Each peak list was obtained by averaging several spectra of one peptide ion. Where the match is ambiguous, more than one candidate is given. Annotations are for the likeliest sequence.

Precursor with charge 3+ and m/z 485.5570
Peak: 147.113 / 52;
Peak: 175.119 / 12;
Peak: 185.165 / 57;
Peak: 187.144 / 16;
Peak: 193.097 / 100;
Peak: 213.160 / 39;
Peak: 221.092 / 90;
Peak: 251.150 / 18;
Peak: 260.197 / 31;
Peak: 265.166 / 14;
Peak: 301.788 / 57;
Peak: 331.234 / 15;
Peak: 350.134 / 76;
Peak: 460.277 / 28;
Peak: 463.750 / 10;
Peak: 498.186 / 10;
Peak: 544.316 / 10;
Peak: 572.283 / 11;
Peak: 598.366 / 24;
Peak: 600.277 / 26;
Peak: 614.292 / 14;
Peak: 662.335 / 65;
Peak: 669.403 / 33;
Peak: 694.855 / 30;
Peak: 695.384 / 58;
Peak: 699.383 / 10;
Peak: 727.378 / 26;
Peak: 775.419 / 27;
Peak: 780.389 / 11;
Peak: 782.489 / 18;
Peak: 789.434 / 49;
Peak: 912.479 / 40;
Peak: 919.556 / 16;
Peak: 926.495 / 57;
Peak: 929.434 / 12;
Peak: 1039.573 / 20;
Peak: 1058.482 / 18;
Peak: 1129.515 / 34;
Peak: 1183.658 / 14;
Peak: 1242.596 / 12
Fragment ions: 147.113 is y1; 260.197 is y2; 331.234 is y3; 460.277 is y4; 662.335 is y6; 775.419 is y7; 221.092 is b2; 350.134 is b3; 193.097 is a2
Proposed sequence: GYEIH[Phospho]ISDEALK (confidence 0.99)
Elemental formula: C61H96N15O24P
Calculated mass: 1453.6490 Da
Explained intensity: 38%
Protein's organism: Escherichia coli
Stretches of unproven order: G1-Y2, I4-H5, S7-D8

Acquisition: Sample source (organism): Escherichia coli. Fragmentation type: HCD.